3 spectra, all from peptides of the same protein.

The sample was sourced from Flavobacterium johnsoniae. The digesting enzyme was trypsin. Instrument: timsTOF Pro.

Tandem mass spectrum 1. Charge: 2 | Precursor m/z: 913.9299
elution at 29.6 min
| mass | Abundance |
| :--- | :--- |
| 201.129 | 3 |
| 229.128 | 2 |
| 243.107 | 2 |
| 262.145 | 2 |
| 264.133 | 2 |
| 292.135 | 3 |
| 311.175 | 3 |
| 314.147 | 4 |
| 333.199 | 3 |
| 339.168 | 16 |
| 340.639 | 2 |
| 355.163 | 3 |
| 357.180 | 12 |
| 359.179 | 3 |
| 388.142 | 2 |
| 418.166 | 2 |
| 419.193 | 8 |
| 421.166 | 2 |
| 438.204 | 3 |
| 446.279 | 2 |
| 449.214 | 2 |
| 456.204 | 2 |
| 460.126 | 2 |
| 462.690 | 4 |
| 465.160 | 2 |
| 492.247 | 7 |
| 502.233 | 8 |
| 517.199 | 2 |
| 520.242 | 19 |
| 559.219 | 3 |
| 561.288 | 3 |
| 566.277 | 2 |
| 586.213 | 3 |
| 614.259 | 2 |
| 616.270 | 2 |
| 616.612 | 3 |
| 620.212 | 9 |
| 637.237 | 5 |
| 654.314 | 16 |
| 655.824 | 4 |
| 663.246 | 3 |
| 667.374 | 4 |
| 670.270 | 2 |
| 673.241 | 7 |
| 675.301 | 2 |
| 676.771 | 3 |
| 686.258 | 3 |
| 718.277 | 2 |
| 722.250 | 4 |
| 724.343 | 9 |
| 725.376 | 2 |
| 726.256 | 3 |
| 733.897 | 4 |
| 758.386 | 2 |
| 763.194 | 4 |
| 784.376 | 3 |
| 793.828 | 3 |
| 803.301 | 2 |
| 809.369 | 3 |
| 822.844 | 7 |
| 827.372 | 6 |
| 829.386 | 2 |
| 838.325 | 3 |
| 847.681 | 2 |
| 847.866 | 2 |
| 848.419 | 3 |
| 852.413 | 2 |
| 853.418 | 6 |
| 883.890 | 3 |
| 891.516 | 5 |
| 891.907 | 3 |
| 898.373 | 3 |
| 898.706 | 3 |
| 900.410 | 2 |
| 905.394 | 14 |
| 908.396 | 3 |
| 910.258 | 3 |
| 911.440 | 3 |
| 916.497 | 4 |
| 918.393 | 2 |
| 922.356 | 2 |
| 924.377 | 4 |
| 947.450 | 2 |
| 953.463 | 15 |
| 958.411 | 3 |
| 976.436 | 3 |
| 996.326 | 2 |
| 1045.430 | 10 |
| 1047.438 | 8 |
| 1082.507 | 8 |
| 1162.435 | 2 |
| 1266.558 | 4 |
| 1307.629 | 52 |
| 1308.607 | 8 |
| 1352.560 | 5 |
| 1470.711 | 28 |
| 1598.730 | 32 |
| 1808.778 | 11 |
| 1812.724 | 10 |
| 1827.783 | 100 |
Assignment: EVQYPQETQYDLTGR
Certainty: 99%
Explained peaks: 446.279 -> y4; 561.288 -> y5; 852.413 -> y7; 953.463 -> y8; 1082.507 -> y9; 1307.629 -> y11; 654.314 -> y11^2; 1470.711 -> y12; 1598.730 -> y13; 357.180 -> b3; 520.242 -> b4; 1266.558 -> b10; 339.168 -> b3-H2O; 502.233 -> b4-H2O; 958.411 -> b8-NH3; 492.247 -> a4; 355.163 -> int. PQE; 456.204 -> int. PQET

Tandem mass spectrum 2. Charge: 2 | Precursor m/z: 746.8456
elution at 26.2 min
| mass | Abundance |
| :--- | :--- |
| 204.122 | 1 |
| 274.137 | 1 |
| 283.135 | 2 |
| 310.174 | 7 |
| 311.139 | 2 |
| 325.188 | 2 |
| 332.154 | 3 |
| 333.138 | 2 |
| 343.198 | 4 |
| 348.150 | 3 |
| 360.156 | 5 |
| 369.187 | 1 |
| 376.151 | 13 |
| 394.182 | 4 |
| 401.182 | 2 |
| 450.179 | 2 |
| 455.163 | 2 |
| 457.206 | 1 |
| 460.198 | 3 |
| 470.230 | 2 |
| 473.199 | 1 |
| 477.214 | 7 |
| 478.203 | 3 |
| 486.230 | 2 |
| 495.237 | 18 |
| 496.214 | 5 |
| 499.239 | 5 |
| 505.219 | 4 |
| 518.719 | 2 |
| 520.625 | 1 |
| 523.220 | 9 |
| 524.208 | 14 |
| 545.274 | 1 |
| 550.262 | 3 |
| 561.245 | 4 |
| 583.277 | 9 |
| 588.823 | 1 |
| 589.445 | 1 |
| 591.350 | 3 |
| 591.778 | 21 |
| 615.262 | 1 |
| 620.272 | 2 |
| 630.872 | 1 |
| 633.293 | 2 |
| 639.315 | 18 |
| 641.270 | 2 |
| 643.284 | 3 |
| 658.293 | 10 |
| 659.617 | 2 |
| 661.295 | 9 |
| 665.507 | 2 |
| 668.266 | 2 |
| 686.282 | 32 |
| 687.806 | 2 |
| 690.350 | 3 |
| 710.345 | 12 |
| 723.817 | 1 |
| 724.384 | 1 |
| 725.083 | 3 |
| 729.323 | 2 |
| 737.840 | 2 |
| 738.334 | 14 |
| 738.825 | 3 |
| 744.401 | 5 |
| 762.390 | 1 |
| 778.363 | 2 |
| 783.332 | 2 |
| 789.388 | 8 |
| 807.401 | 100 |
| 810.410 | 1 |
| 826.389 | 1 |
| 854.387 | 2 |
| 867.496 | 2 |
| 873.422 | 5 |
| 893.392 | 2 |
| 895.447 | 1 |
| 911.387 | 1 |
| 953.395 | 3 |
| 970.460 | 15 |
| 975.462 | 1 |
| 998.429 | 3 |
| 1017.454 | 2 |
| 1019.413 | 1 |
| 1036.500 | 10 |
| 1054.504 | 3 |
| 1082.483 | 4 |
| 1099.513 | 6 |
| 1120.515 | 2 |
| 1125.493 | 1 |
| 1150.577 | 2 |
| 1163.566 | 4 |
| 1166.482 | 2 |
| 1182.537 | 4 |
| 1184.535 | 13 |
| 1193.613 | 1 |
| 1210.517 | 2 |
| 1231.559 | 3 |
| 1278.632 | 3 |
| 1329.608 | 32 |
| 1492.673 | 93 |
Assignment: YFT[Dehydrated]EYPAGSGQYK
Certainty: 90%
Explained peaks: 310.174 -> y2; 639.315 -> y6; 710.345 -> y7; 807.401 -> y8; 970.460 -> y9; 1099.513 -> y10; 550.262 -> y10^2; 1182.537 -> y11; 591.778 -> y11^2; 1329.608 -> y12; 311.139 -> b2; 394.182 -> b3; 523.220 -> b4; 686.282 -> b5; 783.332 -> b6; 854.387 -> b7; 911.387 -> b8; 998.429 -> b9; 789.388 -> y8-H2O; 477.214 -> y9-NH3^2; 1082.483 -> y10-NH3; 668.266 -> b5-H2O; 893.392 -> b8-H2O; 1166.482 -> b11-NH3; 737.840 -> p-H2O^2; 738.334 -> p-NH3^2; 1492.673 -> p; 360.156 -> int. FT[Dehydrated]E; 376.151 -> int. T[Dehydrated]EY

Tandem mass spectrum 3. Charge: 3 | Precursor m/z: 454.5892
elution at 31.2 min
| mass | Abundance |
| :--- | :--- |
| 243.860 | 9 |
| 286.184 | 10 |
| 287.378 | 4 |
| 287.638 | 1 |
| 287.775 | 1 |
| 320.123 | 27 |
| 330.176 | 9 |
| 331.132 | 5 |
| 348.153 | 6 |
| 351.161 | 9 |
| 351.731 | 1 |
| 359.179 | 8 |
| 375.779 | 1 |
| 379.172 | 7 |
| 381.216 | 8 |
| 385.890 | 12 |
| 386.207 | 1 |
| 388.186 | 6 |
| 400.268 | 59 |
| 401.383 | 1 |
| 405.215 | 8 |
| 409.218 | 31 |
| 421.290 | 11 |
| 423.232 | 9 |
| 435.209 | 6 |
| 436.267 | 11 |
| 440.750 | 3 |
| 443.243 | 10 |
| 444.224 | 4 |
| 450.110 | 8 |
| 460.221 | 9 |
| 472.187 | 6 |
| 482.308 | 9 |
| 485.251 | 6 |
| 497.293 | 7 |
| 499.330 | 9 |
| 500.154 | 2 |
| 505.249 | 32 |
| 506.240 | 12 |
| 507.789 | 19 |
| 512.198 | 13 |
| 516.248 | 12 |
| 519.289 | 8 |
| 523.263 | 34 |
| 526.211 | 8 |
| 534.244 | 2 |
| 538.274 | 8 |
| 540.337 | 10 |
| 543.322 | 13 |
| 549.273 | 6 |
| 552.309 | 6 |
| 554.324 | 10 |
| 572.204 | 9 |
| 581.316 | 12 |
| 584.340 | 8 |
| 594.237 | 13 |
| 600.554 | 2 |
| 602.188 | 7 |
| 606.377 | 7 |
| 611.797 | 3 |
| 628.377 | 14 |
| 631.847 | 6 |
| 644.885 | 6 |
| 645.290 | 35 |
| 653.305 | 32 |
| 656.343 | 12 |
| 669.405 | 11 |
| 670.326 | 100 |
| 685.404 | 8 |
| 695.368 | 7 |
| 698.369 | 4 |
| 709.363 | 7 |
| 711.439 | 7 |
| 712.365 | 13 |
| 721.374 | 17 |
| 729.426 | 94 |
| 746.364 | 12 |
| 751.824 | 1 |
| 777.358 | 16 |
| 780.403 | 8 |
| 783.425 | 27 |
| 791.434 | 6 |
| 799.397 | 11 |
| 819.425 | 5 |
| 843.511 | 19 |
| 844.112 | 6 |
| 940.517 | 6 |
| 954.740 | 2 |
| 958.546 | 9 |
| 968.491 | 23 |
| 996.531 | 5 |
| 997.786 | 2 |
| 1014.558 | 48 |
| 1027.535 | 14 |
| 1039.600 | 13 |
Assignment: VTFGDITEVPKR
Certainty: 99%
Explained peaks: 400.268 -> y3; 499.330 -> y4; 628.377 -> y5; 729.426 -> y6; 1014.558 -> y9; 507.789 -> y9^2; 581.316 -> y10^2; 631.847 -> y11^2; 405.215 -> b4; 286.184 -> y2-NH3; 482.308 -> y4-NH3; 940.517 -> y8-NH3; 330.176 -> b3-H2O; 320.123 -> int. FGD

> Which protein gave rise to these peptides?
RagB/SusD domain protein (Fjoh_0404, A5FMX2).

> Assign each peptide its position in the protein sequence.
EVQYPQETQYDLTGR (71-85), YFTEYPAGSGQYK (300-312), VTFGDITEVPKR (441-452).

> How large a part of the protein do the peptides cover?
8% of the protein: 40 of 488 residues.